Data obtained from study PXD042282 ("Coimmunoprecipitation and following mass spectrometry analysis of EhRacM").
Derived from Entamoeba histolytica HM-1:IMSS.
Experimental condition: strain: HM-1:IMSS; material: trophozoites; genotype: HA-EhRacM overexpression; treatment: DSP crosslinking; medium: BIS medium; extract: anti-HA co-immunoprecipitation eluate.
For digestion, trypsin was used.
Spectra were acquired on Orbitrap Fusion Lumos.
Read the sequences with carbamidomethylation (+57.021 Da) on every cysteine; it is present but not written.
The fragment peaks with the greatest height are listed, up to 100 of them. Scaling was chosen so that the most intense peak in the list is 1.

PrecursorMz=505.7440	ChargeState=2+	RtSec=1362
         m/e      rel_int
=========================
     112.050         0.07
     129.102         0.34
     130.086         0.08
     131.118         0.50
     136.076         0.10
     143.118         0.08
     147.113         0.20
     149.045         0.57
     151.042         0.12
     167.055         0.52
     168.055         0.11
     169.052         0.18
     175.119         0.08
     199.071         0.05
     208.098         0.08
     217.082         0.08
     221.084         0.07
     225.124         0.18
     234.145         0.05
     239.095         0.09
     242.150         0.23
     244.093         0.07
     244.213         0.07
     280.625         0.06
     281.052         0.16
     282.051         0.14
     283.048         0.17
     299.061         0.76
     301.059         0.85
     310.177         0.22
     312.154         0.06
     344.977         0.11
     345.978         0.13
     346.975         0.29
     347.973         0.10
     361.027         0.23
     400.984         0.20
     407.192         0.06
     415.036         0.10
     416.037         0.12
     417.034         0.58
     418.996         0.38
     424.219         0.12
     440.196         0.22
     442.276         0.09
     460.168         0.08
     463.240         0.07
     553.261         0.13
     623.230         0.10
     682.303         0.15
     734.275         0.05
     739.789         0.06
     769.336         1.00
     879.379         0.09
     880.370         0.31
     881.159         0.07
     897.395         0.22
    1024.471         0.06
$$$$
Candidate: IQSEENYK (99%)
Formula: C43H67N11O17 | Organism: Entamoeba histolytica | Neutral mass: 1009.473 Da
Peak annotations:
147.113 y1
310.177 y2
424.219 y3
553.261 y4
682.303 y5
769.336 y6
897.395 y7
242.150 b2
129.102 y1-H2O
130.086 y1-NH3
407.192 y3-NH3
879.379 y7-H2O
880.370 y7-NH3
440.196 y7-H2O++
225.124 b2-NH3
312.154 b3-NH3
460.168 SEEN internal
136.076 imm(Y)